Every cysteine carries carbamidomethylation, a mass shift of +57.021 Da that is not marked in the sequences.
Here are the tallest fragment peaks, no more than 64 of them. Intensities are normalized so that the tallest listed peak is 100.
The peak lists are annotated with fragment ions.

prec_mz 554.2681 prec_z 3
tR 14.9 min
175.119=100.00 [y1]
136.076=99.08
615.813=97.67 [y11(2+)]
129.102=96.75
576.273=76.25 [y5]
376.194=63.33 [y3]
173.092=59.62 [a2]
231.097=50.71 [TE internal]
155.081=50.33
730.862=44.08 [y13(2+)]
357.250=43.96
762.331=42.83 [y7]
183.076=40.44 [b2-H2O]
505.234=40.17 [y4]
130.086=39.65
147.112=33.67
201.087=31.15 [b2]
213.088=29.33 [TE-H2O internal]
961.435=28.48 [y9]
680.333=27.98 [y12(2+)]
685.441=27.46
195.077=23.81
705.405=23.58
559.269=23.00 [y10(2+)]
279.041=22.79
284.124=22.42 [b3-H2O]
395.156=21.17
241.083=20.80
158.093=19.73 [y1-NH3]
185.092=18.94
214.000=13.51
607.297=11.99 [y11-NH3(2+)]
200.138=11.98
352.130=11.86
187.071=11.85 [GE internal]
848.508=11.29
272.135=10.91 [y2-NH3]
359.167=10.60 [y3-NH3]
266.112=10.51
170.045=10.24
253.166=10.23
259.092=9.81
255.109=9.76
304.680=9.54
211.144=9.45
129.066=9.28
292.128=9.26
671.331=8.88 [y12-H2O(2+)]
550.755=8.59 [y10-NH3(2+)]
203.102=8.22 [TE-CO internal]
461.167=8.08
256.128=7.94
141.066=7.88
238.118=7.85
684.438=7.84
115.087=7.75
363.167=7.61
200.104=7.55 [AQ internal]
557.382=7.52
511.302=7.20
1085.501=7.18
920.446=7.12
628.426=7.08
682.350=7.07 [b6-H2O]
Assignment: EATELRAQGEAESNR (99%)
Formula: C65H109N23O28 | Cleavages seen: 10 of 14

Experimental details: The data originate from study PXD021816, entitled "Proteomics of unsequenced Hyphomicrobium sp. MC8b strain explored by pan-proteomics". Organism: Hyphomicrobium sp. MC8b. Experimental condition: strain: MC8b; material: cells; medium: mineral minimal medium; time: exponential phase; genome: PRJEB40967. Proteins were proteolysed with trypsin. MS instrument: Q Exactive HF.